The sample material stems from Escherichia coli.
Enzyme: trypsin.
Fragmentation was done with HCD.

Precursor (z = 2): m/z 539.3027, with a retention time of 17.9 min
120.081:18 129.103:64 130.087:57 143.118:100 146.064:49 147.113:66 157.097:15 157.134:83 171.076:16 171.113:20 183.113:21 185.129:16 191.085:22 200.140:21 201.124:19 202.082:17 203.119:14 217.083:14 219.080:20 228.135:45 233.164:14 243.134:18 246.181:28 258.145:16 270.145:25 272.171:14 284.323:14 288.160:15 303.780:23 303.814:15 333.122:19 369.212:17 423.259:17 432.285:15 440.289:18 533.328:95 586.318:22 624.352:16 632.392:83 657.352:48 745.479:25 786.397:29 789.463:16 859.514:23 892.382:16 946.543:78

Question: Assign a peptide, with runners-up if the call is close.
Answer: MSNLVTSVVK [0.99]

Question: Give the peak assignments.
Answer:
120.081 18 unassigned
129.103 64 y1-H2O
130.087 57 y1-NH3
143.118 100 unassigned
146.064 49 unassigned
147.113 66 y1
157.097 15 unassigned
157.134 83 unassigned
171.076 16 unassigned
171.113 20 unassigned
183.113 21 unassigned
185.129 16 unassigned
191.085 22 a2
200.140 21 unassigned
201.124 19 unassigned
202.082 17 unassigned
203.119 14 unassigned
217.083 14 unassigned
219.080 20 b2
228.135 45 unassigned
233.164 14 unassigned
243.134 18 unassigned
246.181 28 y2
258.145 16 unassigned
270.145 25 unassigned
272.171 14 unassigned
284.323 14 unassigned
288.160 15 unassigned
303.780 23 unassigned
303.814 15 unassigned
333.122 19 b3
369.212 17 unassigned
423.259 17 unassigned
432.285 15 y4
440.289 18 unassigned
533.328 95 y5
586.318 22 unassigned
624.352 16 unassigned
632.392 83 y6
657.352 48 unassigned
745.479 25 y7
786.397 29 unassigned
789.463 16 unassigned
859.514 23 y8
892.382 16 unassigned
946.543 78 y9

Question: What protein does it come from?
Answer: Ribosome-binding factor A (rbfA, P0A7G4), residues 109 to 118.

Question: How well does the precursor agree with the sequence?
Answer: The mass error is +0.8 ppm, as the calculated m/z is 539.3023.

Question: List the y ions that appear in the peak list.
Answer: y1, y2, y4, y5, y6, y7, y8 and y9.